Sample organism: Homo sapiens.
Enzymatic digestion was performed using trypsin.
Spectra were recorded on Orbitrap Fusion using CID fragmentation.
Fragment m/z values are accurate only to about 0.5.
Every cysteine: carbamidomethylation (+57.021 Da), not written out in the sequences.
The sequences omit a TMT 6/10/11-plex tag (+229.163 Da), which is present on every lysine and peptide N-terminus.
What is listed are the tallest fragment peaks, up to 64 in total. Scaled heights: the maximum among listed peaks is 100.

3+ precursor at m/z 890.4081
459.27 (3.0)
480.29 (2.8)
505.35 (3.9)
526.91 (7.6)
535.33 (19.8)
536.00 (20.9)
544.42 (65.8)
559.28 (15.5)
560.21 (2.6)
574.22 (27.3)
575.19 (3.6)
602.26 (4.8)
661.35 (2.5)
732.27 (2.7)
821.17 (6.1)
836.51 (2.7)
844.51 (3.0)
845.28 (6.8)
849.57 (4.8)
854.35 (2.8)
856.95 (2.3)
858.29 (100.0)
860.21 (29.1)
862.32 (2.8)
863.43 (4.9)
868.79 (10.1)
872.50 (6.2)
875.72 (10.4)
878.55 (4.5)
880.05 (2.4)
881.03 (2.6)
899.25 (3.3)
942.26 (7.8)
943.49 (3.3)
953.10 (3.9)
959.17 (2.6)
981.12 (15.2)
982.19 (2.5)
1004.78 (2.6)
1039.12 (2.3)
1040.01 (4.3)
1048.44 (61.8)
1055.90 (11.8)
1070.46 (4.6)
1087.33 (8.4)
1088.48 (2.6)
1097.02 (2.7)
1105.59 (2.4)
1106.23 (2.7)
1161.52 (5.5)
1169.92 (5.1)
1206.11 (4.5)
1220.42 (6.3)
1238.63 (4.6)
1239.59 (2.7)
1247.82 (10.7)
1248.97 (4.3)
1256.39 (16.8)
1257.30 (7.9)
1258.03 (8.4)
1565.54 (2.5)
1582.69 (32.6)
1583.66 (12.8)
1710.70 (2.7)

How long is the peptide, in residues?
Length: 20 residues.

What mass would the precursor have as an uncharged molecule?
Neutral mass = 3 × (m/z − 1.00728) = 2668.202 Da.

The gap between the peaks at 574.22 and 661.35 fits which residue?
For a gap of 87.13, the match is serine (S), with residue mass 87.03.

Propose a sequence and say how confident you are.
TQDSCCPQCTDQPFRPSLSR
How sure: 99%

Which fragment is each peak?
559.28 [y5], 862.32 [y7], 480.29 [y8(2+)], 1087.33 [y9], 544.42 [y9(2+)], 732.27 [y12(2+)], 1004.78 [y16(2+)], 1048.44 [y17(2+)], 1169.92 [y19(2+)], 459.27 [b2], 574.22 [b3], 661.35 [b4], 821.17 [b5], 981.12 [b6], 1582.69 [b11], 1710.70 [b12], 1055.90 [b15(2+)], 1247.82 [b19(2+)], 1070.46 [y9-NH3], 560.21 [y5 iso1], 575.19 [b3 iso1], 982.19 [b6 iso1], 1088.48 [y9 iso1], 1583.66 [b11 iso1]

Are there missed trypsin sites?
No missed sites.

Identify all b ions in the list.
b2, b3, b4, b5, b6, b11, b12, b15 and b19.

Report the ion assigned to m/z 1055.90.
Peak at m/z 1055.90, assigned b15(2+): the first 15 residues (TQDSCCPQCTDQPFR), charge 2+.

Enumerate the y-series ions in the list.
y5, y7, y8, y9, y12, y16, y17 and y19.